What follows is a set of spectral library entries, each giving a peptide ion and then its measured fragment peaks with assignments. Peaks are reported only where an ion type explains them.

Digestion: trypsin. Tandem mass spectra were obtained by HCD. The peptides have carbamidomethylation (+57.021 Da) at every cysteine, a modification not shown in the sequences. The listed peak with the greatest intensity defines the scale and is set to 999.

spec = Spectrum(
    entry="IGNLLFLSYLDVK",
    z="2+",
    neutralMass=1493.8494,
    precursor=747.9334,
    mz=[120.081, 129.103, 136.076, 147.113, 171.113, 172.072, 246.182, 251.102, 261.160, 285.156, 341.219, 361.209, 364.186, 370.246, 381.214, 398.241, 724.388, 837.469, 984.540, 1097.627],
    y=[367, 135, 436, 113, 117, 114, 248, 70, 99, 999, 74, 86, 82, 369, 90, 243, 130, 322, 527, 233],
    ion=["imm F", "y1-H2O", "imm Y", "y1", "b2", "int GN", "y2", "int SY", "int LF", "b3", "int NLL", "y3", "int LSY", "a4", "b4-NH3", "b4", "y6", "y7", "y8", "y9"]
)
ID confidence: high, 99%

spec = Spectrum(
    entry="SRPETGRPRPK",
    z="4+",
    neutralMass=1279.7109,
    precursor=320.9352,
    mz=[102.056, 112.088, 129.103, 130.087, 147.113, 199.109, 214.130, 226.156, 227.104, 227.115, 244.142, 244.166, 254.162, 341.194, 346.535, 347.212, 355.726, 398.569, 406.251, 442.243, 461.767, 470.237, 470.773, 480.295, 497.321, 510.786, 519.296, 693.419],
    y=[30, 154, 249, 94, 97, 201, 32, 40, 80, 999, 350, 83, 148, 29, 80, 29, 183, 116, 358, 30, 369, 91, 294, 185, 257, 29, 28, 45],
    ion=["imm E", "imm R-NH3", "y1-H2O", "y1-NH3", "y1", "int PE-CO", "int GR", "y2-H2O", "int PE", "b2-NH3", "b2", "y2", "int RP", "b3", "y9+++", "y6-NH3++", "y6++", "y10+++", "y7++", "a4", "y8-H2O++", "b4", "y8++", "y4-NH3", "y4", "y9-NH3++", "y9++", "y6-NH3"]
)
ID confidence: high, 99%

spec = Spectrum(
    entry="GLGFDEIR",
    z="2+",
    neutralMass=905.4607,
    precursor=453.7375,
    mz=[120.081, 143.118, 158.093, 171.113, 175.119, 177.102, 200.139, 205.097, 228.135, 245.077, 263.103, 271.176, 288.203, 320.123, 358.161, 399.236, 417.245, 444.732, 449.168, 515.244, 532.273, 679.341, 719.333, 736.362],
    y=[183, 875, 38, 199, 161, 181, 369, 41, 115, 42, 18, 58, 283, 47, 11, 23, 203, 40, 54, 17, 289, 122, 33, 999],
    ion=["imm F", "a2", "y1-NH3", "b2", "y1", "int GF-CO", "a3", "int GF", "b3", "int DE", "int FD", "y2-NH3", "y2", "int GFD", "int DEI", "y3-H2O", "y3", "prec-H2O++", "int GFDE", "y4-NH3", "y4", "y5", "y6-NH3", "y6"]
)
ID confidence: high, 99%

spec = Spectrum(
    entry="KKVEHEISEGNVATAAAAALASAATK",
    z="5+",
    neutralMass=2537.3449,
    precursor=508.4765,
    mz=[110.072, 129.102, 214.118, 226.119, 244.129, 248.161, 285.156, 319.197, 390.234, 477.266, 540.793, 548.304, 617.314, 626.319, 661.388, 675.854, 692.388, 711.368, 732.423, 752.889, 797.415, 803.464],
    y=[608, 645, 236, 116, 102, 230, 101, 91, 101, 497, 94, 829, 94, 999, 355, 135, 685, 90, 282, 120, 104, 317],
    ion=["imm H", "b2++", "int AAA", "int ATA-H2O", "int ATA", "y2", "int NVA", "y3", "y4", "y5", "b9++", "y6", "b11-H2O++", "b11++", "y7", "b12++", "y16-H2O++", "b13++", "y8", "b14-H2O++", "b15++", "y9"]
)
ID confidence: high, 99%

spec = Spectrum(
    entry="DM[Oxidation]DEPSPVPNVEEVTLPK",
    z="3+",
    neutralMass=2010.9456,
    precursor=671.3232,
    mz=[129.103, 147.113, 226.155, 244.166, 263.070, 266.150, 284.160, 311.171, 357.250, 378.097, 381.213, 440.214, 458.302, 479.146, 507.139, 563.313, 569.255, 668.323, 673.211, 686.414, 691.226, 815.451, 823.347, 869.335, 887.346, 914.517, 1028.559, 1125.617],
    y=[432, 313, 109, 999, 340, 111, 88, 307, 190, 378, 306, 100, 202, 87, 878, 101, 240, 263, 343, 459, 335, 314, 85, 86, 178, 262, 192, 565],
    ion=["y1-H2O", "y1", "y2-H2O", "y2", "b2", "int SPV-H2O", "int SPV", "int VPN", "y3", "b3", "int PSPV", "int PNVE", "y4", "a4", "b4", "y10++", "int PNVEE", "int PNVEEV", "b6-H2O", "y6", "b6", "y7", "b8-CH4SO", "b8-H2O", "b8", "y8", "y9", "y10"]
)
ID confidence: high, 99%

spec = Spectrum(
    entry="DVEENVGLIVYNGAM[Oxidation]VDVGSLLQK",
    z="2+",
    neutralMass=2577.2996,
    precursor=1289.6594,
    mz=[187.108, 215.103, 258.145, 275.171, 355.125, 373.135, 388.256, 472.203, 473.189, 587.230, 588.372, 645.393, 669.273, 686.299, 726.296, 743.319, 744.461, 839.381, 856.405, 859.486, 952.461, 958.554, 969.486, 1112.632, 1169.648, 1233.650, 1283.697, 1347.690, 1446.753, 1510.755, 1545.824, 1609.813, 1722.912, 1829.008],
    y=[350, 157, 191, 169, 160, 393, 179, 168, 154, 488, 163, 746, 139, 999, 177, 414, 774, 678, 410, 495, 171, 131, 129, 123, 388, 441, 294, 551, 449, 714, 421, 470, 199, 122],
    ion=["a2", "b2", "y2-NH3", "y2", "int EEN-H2O", "int EEN", "y3", "int VEEN", "b4", "b5", "y5", "y6", "b6-NH3", "b6", "b7-NH3", "b7", "y7", "b8-NH3", "b8", "y8", "b9-NH3", "y9", "b9", "y11-CH4SO", "y12-CH4SO", "y12", "y13-CH4SO", "y13", "y14-CH4SO", "y14", "y15-CH4SO", "y15", "y16", "y18-CH4SO"]
)
ID confidence: high, 99%